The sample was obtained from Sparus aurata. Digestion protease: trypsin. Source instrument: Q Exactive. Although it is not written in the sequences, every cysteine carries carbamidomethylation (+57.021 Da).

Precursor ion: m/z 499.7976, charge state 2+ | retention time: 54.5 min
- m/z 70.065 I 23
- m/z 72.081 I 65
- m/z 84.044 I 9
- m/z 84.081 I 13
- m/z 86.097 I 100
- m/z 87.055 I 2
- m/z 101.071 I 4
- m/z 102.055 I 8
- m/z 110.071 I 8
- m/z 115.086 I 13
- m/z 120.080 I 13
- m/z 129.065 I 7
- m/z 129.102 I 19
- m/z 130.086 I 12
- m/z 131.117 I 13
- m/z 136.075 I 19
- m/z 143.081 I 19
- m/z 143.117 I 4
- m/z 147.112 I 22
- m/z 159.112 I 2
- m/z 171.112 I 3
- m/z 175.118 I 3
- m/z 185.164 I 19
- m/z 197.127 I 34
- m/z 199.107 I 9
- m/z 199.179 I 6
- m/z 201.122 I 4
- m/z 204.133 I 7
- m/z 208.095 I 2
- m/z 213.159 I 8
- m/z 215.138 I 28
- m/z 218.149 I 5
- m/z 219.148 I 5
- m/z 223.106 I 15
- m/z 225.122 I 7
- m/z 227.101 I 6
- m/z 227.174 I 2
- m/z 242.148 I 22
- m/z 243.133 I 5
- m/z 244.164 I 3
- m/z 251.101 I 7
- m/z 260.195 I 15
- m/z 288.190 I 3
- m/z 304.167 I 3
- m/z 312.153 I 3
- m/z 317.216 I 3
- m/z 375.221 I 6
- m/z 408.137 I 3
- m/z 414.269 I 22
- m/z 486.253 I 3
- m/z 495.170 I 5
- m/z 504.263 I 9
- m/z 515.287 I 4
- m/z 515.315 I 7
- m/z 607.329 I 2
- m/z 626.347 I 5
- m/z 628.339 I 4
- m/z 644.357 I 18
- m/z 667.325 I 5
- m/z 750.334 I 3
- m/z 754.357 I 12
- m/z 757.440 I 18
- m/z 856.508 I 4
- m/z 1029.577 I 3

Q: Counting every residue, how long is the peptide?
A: 10 residues in total.

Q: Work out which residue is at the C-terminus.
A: Lysine (K)

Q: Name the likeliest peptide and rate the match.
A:
  AAVIETPLGK (99%)

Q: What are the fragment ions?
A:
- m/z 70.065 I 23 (immonium P)
- m/z 72.081 I 65 (immonium V)
- m/z 84.044 I 9 (immonium E-H2O)
- m/z 84.081 I 13 (immonium K-NH3)
- m/z 86.097 I 100 (immonium L/I)
- m/z 87.055 I 2 (n/a)
- m/z 101.071 I 4 (n/a)
- m/z 102.055 I 8 (immonium E)
- m/z 110.071 I 8 (n/a)
- m/z 115.086 I 13 (a2)
- m/z 120.080 I 13 (n/a)
- m/z 129.065 I 7 (n/a)
- m/z 129.102 I 19 (y1-H2O)
- m/z 130.086 I 12 (y1-NH3)
- m/z 131.117 I 13 (n/a)
- m/z 136.075 I 19 (n/a)
- m/z 143.081 I 19 (b2)
- m/z 143.117 I 4 (int(AV-CO))
- m/z 147.112 I 22 (y1)
- m/z 159.112 I 2 (n/a)
- m/z 171.112 I 3 (int(AV))
- m/z 175.118 I 3 (n/a)
- m/z 185.164 I 19 (int(VI-CO))
- m/z 197.127 I 34 (n/a)
- m/z 199.107 I 9 (int(TP))
- m/z 199.179 I 6 (n/a)
- m/z 201.122 I 4 (n/a)
- m/z 204.133 I 7 (y2)
- m/z 208.095 I 2 (n/a)
- m/z 213.159 I 8 (int(VI))
- m/z 215.138 I 28 (n/a)
- m/z 218.149 I 5 (n/a)
- m/z 219.148 I 5 (n/a)
- m/z 223.106 I 15 (n/a)
- m/z 225.122 I 7 (n/a)
- m/z 227.101 I 6 (n/a)
- m/z 227.174 I 2 (n/a)
- m/z 242.148 I 22 (b3)
- m/z 243.133 I 5 (n/a)
- m/z 244.164 I 3 (n/a)
- m/z 251.101 I 7 (n/a)
- m/z 260.195 I 15 (n/a)
- m/z 288.190 I 3 (n/a)
- m/z 304.167 I 3 (n/a)
- m/z 312.153 I 3 (n/a)
- m/z 317.216 I 3 (y3)
- m/z 375.221 I 6 (n/a)
- m/z 408.137 I 3 (n/a)
- m/z 414.269 I 22 (y4)
- m/z 486.253 I 3 (n/a)
- m/z 495.170 I 5 (n/a)
- m/z 504.263 I 9 (n/a)
- m/z 515.287 I 4 (n/a)
- m/z 515.315 I 7 (y5)
- m/z 607.329 I 2 (n/a)
- m/z 626.347 I 5 (y6-H2O)
- m/z 628.339 I 4 (n/a)
- m/z 644.357 I 18 (y6)
- m/z 667.325 I 5 (n/a)
- m/z 750.334 I 3 (n/a)
- m/z 754.357 I 12 (n/a)
- m/z 757.440 I 18 (y7)
- m/z 856.508 I 4 (y8)
- m/z 1029.577 I 3 (n/a)
Another precursor seems to contribute: EISYEDLK/2 at m/z 498.75, with b2 243.133, y2 260.195, y3 375.221, y4 504.263, y5 667.325, y6 754.357